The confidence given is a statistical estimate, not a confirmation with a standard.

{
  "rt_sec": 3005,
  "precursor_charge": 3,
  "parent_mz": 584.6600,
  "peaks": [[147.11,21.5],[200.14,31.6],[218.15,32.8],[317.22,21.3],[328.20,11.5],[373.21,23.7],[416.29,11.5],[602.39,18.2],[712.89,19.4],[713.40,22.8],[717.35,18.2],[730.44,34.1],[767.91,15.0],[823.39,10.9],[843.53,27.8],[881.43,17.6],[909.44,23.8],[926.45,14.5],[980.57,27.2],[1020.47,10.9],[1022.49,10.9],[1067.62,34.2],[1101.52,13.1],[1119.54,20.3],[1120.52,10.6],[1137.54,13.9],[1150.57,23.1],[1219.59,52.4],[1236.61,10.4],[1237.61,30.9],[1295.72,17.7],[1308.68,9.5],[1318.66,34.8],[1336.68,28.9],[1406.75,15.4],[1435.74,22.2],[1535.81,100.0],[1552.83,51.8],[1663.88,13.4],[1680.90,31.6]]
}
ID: AKQEEVSHIQSVVVAK (99%)
Elemental formula: C76H130N22O25; Calculated mass: 1750.9577 Da; Bonds covered: 12 of 15; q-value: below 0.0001; Residues the ladder does not order: A1-K2, E5-V6, S7-H8
Identified fragments:
  147.11 y1
  200.14 b2
  218.15 y2
  317.22 y3
  328.20 b3
  416.29 y4
  602.39 y6
  712.89 y13^2+
  730.44 y7
  767.91 b14^2+
  843.53 y8
  909.44 b8
  1067.62 y10
  1150.57 b10
  1237.61 b11
  1295.72 y12
  1308.68 a12
  1318.66 b12-H2O
  1336.68 b12
  1406.75 y13-H2O
  1435.74 b13
  1535.81 y14-NH3
  1552.83 y14

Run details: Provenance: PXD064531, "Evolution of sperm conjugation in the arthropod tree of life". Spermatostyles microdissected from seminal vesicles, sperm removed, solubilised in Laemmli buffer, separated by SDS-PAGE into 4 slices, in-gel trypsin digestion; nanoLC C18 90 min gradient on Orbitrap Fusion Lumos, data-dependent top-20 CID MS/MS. Experimental condition: organism: Cuerna striata; material: spermatostyles (pooled from several males); extract: SDS-PAGE gel slice, in-gel tryptic digest; fraction: gel slice 2. The protease used was trypsin. The spectra were recorded on Orbitrap Fusion Lumos.